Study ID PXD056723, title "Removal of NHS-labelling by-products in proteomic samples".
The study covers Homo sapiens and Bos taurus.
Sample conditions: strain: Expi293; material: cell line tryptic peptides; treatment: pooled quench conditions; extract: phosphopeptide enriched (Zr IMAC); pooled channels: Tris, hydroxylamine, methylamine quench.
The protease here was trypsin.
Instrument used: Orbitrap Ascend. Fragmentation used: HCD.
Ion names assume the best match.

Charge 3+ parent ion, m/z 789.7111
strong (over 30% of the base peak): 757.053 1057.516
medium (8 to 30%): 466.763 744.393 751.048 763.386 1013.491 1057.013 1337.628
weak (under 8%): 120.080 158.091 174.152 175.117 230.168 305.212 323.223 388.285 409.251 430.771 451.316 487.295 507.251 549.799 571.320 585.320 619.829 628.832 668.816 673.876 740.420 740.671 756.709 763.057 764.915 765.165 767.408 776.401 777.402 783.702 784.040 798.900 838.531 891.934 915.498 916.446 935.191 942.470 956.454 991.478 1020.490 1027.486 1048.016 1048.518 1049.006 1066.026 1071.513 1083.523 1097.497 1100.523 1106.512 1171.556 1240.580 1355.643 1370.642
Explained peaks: 175.12 -> y1 | 487.30 -> y4 | 744.39 -> y7 | 916.45 -> y9 | 1013.49 -> y10 | 507.25 -> y10²⁺ | 1100.52 -> y11 | 1171.56 -> y12 | 409.25 -> b4²⁺ | 466.76 -> b5²⁺ | 158.09 -> y1-NH3 | 1240.58 -> y13-H3PO4 | 915.50 -> b5-NH3 | 549.80 -> b7-H3PO4²⁺ | 585.32 -> b8-H3PO4²⁺ | 628.83 -> b9-H3PO4²⁺ | 668.82 -> b9-H2O²⁺ | 763.39 -> b12-H3PO4²⁺ | 798.90 -> b13-H3PO4²⁺ | 891.93 -> b15-H3PO4²⁺ | 991.48 -> b17-H3PO4²⁺ | 1048.02 -> b18-H3PO4²⁺ | 757.05 -> parent-H3PO4³⁺ | 783.70 -> parent-H2O³⁺ | 784.04 -> parent-NH3³⁺ | 305.21 -> tag ion | 1048.52 -> b18-H3PO4²⁺ M+1
Suggested sequence: (tmtpro)-GWLRDPS(ph)ASPGDAGEQAIR (99%)
Formula: C92[13C]7H157N28[15N]2O35P | Monoisotopic mass: 2366.1341 Da | Error: -9.5 ppm | Protein match: Vinculin (VCL, P18206) | Location: 282-300 | Neutral mass: 2366.111 Da | Order taken from the database: G1-R4, P6-S7, G11-D12, A13-E15, Q16-I18